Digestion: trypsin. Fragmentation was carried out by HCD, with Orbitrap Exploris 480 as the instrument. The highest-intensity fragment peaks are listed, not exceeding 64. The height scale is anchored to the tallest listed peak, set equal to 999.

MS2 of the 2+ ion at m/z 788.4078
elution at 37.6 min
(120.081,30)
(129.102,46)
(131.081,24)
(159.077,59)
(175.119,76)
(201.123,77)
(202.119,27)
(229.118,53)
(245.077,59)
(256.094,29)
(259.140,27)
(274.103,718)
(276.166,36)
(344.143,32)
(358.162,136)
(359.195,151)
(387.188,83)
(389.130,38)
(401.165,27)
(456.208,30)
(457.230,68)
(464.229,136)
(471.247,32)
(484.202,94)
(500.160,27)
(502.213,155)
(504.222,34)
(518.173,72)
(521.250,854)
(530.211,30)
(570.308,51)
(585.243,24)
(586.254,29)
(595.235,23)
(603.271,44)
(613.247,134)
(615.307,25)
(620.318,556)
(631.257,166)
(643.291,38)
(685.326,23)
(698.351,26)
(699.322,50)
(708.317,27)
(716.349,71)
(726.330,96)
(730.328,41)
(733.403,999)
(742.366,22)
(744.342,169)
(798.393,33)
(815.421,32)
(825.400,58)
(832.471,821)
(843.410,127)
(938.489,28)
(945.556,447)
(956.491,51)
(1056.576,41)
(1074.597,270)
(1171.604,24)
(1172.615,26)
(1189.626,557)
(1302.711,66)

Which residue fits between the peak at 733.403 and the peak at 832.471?
Observed difference: 99.068. Matching residue: valine (V). Residue mass: 99.068.

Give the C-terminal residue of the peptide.
Arginine, written R.

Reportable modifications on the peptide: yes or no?
No modifications to list.

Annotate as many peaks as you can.
175.12: y1+ +R; 276.17: y2+ +T; 464.23: y4+ +GM; 521.25: y5+ +G; 620.32: y6+ +V; 733.40: y7+ +L; 832.47: y8+ +V; 945.56: y9+ +L; 1074.60: y10+ +E; 1189.63: y11+ +D; 1302.71: y12+ +I; 159.08: b2+ +TG; 274.10: b3+ +D; 387.19: b4+ +I; 502.21: b5+ +D; 631.26: b6+ +E; 744.34: b7+ +L; 843.41: b8+ +V; 956.49: b9+ +L; 259.14: y2-NH3+; 504.22: y5-NH3+; 1171.60: y11-H2O+; 256.09: b3-H2O+; 484.20: b5-H2O+; 613.25: b6-H2O+; 726.33: b7-H2O+; 825.40: b8-H2O+; 938.49: b9-H2O+; 131.08: a2+; 359.20: a4+; 716.35: a7+; 201.12: int. DI-CO; 229.12: int. DI; 245.08: int. DE; 344.14: int. DID; 358.16: int. IDE; 401.17: int. GDID; 457.23: int. DELV; 471.25: int. IDEL; 1172.62: y11-H2O+ M+1

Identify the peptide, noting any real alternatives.
TGDIDELVLVGGMTR
Est. probability: 99%

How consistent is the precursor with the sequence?
The error is +2.3 ppm relative to the theoretical m/z of 788.4060.